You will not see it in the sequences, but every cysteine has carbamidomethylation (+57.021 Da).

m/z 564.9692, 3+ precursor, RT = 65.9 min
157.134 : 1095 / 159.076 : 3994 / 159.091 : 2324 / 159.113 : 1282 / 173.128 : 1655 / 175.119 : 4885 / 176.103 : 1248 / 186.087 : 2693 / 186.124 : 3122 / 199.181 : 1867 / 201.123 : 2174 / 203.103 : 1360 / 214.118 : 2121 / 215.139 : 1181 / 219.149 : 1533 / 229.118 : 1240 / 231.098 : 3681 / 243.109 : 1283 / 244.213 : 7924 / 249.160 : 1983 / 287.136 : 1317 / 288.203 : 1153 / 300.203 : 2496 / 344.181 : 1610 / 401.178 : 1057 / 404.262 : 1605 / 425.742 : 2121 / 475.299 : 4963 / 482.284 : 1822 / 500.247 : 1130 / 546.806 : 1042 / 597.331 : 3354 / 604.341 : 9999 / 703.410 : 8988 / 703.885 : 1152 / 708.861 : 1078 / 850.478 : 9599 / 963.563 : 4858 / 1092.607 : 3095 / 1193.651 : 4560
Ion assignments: {"y1 +R": 175.12, "y3 +TK": 404.26, "y4 +A": 475.30, "y5 +E": 604.34, "y6 +V": 703.41, "y7 +F": 850.48, "y7 2+": 425.74, "y8 +L": 963.56, "y8 2+": 482.28, "y9 +E": 1092.61, "y9 2+": 546.81, "y10 +T": 1193.65, "y10 2+": 597.33, "y12 2+ +NV": 703.89, "b2 +TG": 159.08, "b3 +Q": 287.14, "b4 +N": 401.18, "b5 +V": 500.25, "internal-VT-CO": 173.13, "internal-GQ": 186.09, "internal-NV-CO": 186.12, "internal-VT": 201.12, "internal-TE-CO": 203.10, "internal-NV": 214.12, "internal-VE": 229.12, "internal-TE": 231.10, "internal-QN": 243.11, "internal-TEL": 344.18}
What it could be: {"TGQNVTELFVEATKR": "99%"}
PTMs: none; Precursor error: +0.9 ppm; Intensity explained: 78%; Source protein: Rab family GTPase (EHI_129740, A0A8U0WPU8); Protein positions: 153-167; Measured neutral mass: 1691.886 Da; Residues the ladder does not order: T1-G2, T13-K14

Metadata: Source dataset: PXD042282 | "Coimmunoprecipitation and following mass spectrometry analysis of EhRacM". The biological material was derived from Entamoeba histolytica HM-1:IMSS. The sample: strain: HM-1:IMSS; material: trophozoites; genotype: HA-EhRacM overexpression; treatment: DSP crosslinking; medium: BIS medium; extract: anti-HA co-immunoprecipitation eluate. Enzymatic digestion was performed using trypsin. Spectra were acquired on Orbitrap Fusion Lumos.